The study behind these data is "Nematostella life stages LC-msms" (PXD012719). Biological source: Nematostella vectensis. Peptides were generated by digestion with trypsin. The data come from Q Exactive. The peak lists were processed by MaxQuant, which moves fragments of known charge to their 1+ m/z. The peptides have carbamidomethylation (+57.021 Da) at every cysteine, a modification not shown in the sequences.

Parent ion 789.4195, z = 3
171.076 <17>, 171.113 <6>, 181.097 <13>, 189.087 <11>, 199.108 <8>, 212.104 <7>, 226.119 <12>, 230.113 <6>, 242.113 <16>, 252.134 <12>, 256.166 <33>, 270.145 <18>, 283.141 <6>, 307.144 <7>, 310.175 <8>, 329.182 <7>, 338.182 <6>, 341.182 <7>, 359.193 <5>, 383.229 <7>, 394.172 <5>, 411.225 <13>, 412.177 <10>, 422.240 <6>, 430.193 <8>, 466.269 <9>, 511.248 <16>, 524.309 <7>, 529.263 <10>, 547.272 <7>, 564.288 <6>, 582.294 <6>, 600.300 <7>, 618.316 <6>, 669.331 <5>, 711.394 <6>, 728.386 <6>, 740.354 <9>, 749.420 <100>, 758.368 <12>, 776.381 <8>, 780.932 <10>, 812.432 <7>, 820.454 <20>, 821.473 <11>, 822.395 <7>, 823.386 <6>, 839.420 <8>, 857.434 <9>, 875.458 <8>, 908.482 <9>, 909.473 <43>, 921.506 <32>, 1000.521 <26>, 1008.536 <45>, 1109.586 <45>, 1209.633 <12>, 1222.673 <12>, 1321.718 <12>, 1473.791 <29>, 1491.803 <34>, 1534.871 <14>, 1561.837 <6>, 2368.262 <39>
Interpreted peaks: y2+ +YK = 310.175, y3+ +T = 411.225, y4+ +L = 524.309, y6+ +PQ = 749.420, y7+ +A = 820.454, y8+ +T = 921.506, y9+ +S = 1008.536, y10+ +T = 1109.586, y11+ +L = 1222.673, y14+ +PTA = 1491.803, b2+ +ST = 189.087, b6+ = 547.272, b7+ +A = 618.316, b9+ +SA = 776.381, b10+ +V = 875.458, y14-H2O+ = 1473.791, b2-H2O+ = 171.076, b3-H2O+ = 242.113, b5-H2O+ = 430.193, b6-H2O+ = 529.263, b7-H2O+ = 600.300, b9-H2O+ = 758.368, b10-H2O+ = 857.434, internal VA = 171.113, internal PT-H2O = 181.097, internal PT = 199.108, internal ASA-H2O = 212.104, internal PQ = 226.119, internal ASA = 230.113, internal PTA-H2O = 252.134, internal PTA = 270.145, internal VASA = 329.182, internal ASTV = 359.193, internal PTAL = 383.229
Peptide call: STASTVASAVPTALTSTAPQLTYK (near certain, 99%)
Monoisotopic mass: 2365.2377 Da
Precursor error: -0.4 ppm
Intensity explained: 61%
Cleavages seen: 14 of 23
Protein: Nucleoporin NSP1-like C-terminal domain-containing protein (NEMVEDRAFT_v1g233147, A7SFN3)
Species: Nematostella vectensis